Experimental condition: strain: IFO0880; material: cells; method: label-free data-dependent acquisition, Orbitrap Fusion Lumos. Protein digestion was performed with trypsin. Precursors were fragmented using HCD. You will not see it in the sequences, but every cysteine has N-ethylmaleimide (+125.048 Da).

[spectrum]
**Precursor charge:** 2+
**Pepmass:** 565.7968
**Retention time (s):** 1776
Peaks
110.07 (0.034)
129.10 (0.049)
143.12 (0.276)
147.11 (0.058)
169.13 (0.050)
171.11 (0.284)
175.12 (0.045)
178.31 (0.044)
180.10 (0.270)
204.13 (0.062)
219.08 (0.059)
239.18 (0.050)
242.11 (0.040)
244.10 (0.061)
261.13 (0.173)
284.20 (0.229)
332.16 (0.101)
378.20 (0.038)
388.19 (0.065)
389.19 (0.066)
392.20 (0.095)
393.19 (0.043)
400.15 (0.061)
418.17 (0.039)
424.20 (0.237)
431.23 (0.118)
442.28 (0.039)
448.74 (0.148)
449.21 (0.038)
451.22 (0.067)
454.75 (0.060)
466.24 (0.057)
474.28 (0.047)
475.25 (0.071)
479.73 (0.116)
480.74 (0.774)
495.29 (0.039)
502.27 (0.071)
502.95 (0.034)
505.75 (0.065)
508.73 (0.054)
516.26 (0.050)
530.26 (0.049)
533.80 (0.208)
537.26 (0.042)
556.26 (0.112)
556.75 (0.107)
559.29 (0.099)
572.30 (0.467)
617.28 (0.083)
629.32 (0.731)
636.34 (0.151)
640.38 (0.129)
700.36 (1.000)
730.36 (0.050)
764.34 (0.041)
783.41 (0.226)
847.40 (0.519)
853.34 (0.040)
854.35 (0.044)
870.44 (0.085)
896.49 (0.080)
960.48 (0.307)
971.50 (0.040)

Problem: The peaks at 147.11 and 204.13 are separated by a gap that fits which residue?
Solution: The step is 57.02; glycine (G) has residue mass 57.02 and matches it.

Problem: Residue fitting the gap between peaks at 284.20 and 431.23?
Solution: The match is methionine (M) with oxidation: gap 147.03, residue mass 147.04.

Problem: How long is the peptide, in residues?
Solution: Length: 12 residues.

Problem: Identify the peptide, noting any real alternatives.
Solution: AVLM(ox)AGPPSSGK (prob. 99%)

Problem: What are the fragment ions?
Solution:
y1-H2O 129.10
a2 143.12
y1 147.11
b2 171.11
y2 204.13
int(M(ox)A) 219.08
int(LM(ox)) 261.13
b3 284.20
int(LM(ox)A) 332.16
y4 378.20
int(LM(ox)AG) 389.19
y9-CH4SO^2 392.20
y9^2 424.20
b4 431.23
y10-CH4SO^2 448.74
y5 475.25
y10^2 480.74
b6-CH4SO 495.29
b5 502.27
precursor-CH4SO^2 533.80
b6 559.29
y6 572.30
y7 629.32
y8 700.36
y9 847.40
y10-CH4SO 896.49
y10 960.48